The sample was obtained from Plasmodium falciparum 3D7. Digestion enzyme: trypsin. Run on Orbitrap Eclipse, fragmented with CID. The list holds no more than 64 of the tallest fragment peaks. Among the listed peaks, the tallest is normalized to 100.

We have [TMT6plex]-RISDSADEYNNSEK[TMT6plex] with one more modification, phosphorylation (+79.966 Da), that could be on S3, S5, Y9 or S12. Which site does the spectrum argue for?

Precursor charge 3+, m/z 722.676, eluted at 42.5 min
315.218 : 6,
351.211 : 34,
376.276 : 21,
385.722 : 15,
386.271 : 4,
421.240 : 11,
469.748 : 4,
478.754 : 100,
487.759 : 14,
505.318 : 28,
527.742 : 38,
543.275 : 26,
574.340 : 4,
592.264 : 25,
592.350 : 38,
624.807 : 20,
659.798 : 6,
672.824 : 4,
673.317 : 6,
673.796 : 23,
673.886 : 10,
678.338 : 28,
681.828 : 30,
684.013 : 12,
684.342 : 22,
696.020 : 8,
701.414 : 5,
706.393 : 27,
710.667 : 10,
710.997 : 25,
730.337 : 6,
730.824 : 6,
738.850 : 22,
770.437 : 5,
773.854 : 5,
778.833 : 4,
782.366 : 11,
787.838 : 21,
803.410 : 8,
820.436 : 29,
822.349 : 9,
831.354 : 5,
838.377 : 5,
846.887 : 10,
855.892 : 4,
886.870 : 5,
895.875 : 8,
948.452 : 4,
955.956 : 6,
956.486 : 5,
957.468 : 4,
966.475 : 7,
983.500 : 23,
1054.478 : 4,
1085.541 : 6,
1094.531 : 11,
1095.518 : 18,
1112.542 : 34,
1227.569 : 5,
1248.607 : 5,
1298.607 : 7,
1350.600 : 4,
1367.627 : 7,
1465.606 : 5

Putting the modification on S5 matches b4++ at 351.211, b4 at 701.414 and y10 at 1465.606; putting it on S3 does not. The ion evidence from b7++ at 527.742, b8++ at 592.264 and y7 at 1112.542 matches a modified S5 and not a modification on Y9. The assignment to S5 agrees with b7++ at 527.742, y3 at 592.350 and y7 at 1112.542, while the assignment to S12 does not. The site is S5, that is, [TMT6plex]-RISDS[Phospho]ADEYNNSEK[TMT6plex].

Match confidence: very strong
Interpreted peaks: b7-H3PO4++ 478.754; y3 592.350; b7++ 527.742; b4++ 351.211; y7 1112.542; b10-H3PO4++ 681.828; y5 820.436; y2 505.318; y4 706.393; b8-H3PO4++ 543.275; b8++ 592.264; y6 983.500; b9++ 673.796; b11-H3PO4++ 738.850; y1 376.276; b11++ 787.838; b9-H3PO4++ 624.807; y7-NH3 1095.518; b5-H3PO4++ 385.722; y7-H2O 1094.531; b6-H3PO4++ 421.240; b12-H3PO4++ 782.366; b13-H3PO4++ 846.887; b12-H2O++ 822.349; b13++ 895.875; y5-NH3 803.410; y6-NH3 966.475; y9 1298.607; y10-H3PO4 1367.627; b8-H3PO4 1085.541; b10++ 730.824; y8 1227.569; b4 701.414; b9-H3PO4 1248.607; b13-H2O++ 886.870; b12++ 831.354; y10 1465.606; b5-H3PO4 770.437; b1 386.271; b7 1054.478; y3-H2O 574.340; b11-H2O++ 778.833